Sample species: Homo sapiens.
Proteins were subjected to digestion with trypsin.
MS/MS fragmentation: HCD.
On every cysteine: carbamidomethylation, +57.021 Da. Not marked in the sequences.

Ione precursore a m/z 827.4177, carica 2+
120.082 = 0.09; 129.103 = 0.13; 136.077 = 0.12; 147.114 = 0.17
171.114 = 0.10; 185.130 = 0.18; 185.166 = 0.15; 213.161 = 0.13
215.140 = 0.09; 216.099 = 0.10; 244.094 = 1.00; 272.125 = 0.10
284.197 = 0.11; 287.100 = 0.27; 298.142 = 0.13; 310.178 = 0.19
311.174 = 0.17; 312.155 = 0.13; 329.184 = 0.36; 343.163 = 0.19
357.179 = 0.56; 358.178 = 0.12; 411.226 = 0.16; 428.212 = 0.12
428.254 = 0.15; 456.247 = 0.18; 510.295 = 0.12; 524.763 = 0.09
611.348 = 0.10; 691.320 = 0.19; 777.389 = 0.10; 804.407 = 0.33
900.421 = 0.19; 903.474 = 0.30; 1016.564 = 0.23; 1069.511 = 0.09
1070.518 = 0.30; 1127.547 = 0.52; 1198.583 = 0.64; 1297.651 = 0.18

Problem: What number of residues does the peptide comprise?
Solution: It has 16 residues.

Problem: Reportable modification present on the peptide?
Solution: Yes. On the peptide: deamidation on Q11.

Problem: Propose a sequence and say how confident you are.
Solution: GDALVAGGICQ[Deamidated]TSIYK, 99%

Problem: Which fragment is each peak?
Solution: 129.103 -> y1-H2O; 136.077 -> Y immonium; 147.114 -> y1; 171.114 -> int VA; 185.130 -> int AL; 185.166 -> int LV-CO; 213.161 -> int LV; 216.099 -> a3; 244.094 -> b3; 284.197 -> int ALV; 310.178 -> y2; 329.184 -> a4; 357.179 -> b4; 428.254 -> a5; 456.247 -> b5; 510.295 -> y4; 611.348 -> y5; 900.421 -> y7; 1070.518 -> y9; 1127.547 -> y10; 1198.583 -> y11; 1297.651 -> y12

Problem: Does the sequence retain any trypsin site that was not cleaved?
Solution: Zero missed sites.

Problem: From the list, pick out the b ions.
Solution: b3, b4 and b5.